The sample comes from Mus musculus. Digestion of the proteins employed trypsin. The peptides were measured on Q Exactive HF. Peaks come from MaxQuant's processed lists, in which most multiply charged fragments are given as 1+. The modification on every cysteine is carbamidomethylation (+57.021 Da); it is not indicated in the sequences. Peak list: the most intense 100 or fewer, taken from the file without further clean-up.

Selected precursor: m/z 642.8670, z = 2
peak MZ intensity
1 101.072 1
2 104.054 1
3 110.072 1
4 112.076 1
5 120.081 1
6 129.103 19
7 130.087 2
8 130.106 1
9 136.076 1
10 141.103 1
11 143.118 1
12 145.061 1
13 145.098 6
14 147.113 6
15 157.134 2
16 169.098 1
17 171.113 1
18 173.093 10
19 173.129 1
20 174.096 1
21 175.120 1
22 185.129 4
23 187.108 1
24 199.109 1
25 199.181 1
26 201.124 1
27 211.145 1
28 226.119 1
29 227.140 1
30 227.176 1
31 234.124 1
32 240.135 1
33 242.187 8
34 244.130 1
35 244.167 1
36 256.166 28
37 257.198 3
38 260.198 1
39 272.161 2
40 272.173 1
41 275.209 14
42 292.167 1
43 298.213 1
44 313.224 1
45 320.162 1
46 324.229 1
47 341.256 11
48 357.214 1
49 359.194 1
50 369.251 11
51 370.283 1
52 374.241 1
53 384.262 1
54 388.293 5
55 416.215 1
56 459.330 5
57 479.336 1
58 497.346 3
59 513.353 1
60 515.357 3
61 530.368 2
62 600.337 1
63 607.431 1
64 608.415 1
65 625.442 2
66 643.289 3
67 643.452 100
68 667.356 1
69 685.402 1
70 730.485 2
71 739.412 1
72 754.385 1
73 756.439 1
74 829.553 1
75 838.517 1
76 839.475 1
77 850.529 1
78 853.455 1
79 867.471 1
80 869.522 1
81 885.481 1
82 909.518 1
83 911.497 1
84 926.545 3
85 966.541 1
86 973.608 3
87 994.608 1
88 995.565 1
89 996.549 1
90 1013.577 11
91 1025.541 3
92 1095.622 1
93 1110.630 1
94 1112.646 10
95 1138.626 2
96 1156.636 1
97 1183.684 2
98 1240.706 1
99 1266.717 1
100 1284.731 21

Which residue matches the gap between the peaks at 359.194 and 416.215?
The spacing comes out at 57.021. That corresponds to glycine (G), residue mass 57.021.

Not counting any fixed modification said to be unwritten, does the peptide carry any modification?
None.

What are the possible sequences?
- TAVSGIRPENLK (99%)

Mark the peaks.
- y_1+, 147.113
- y_2+, 260.198
- y_3+, 374.241
- y_5+, 600.337
- y_6+, 756.439
- y_7+, 869.522
- y_8+, 926.545
- y_9+, 1013.577
- y_10+, 1112.646
- y_11+, 1183.684
- b_2+, 173.093
- b_3+, 272.161
- b_4+, 359.194
- b_5+, 416.215
- b_7+, 685.402
- b_9+, 911.497
- b_10+, 1025.541
- b_11+, 1138.626
- y_1-H2O+, 129.103
- y_1-NH3+, 130.087
- y_2-H2O+, 242.187
- y_3-NH3+, 357.214
- y_6-NH3+, 739.412
- y_8-NH3+, 909.518
- y_9-H2O+, 995.565
- y_9-NH3+, 996.549
- y_10-NH3+, 1095.622
- a_2+, 145.098
- a_3+, 244.167
- a_11+, 1110.630
- precursor+, 1284.731
- int. VSG-H2O, 226.119
- int. VSG, 244.130
- y_1-H2O+ isotope, 130.106
- b_2+ isotope, 174.096

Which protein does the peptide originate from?
RNA exonuclease 4 (Rexo4, Q6PAQ4), residues 301 to 312.

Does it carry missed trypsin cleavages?
None were missed.